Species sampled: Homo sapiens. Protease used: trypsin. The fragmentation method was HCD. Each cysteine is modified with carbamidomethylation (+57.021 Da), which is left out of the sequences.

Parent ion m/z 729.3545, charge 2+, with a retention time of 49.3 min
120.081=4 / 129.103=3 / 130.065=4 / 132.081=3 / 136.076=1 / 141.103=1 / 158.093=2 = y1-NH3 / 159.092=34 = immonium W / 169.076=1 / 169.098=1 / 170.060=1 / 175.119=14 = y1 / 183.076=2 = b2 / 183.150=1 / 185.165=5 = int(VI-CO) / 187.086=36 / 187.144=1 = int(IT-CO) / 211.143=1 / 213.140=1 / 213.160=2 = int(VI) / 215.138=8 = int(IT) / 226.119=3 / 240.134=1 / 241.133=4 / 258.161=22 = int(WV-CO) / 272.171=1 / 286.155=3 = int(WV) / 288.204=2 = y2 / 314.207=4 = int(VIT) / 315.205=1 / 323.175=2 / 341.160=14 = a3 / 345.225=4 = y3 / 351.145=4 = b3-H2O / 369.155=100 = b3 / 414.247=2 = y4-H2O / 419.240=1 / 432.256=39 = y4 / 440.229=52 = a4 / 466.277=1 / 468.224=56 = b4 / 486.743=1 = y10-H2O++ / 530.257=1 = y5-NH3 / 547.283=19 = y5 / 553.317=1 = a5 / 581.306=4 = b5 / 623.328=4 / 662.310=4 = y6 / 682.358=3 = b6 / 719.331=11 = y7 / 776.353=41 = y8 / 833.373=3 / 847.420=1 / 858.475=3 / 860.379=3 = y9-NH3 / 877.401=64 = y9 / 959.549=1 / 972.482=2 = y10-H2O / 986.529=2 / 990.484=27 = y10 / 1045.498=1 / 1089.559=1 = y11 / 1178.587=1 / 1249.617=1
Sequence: [Gln->pyro-Glu]-QAWVITGGDDSGIR, probability 0.99
Formula: C63H96N18O22 | Monoisotopic mass: 1456.6947 Da | Precursor error: -0.1 ppm | Intensity explained: 86% | Cleavages seen: 12 of 13 | Residues whose order the peaks leave open: Q1-A2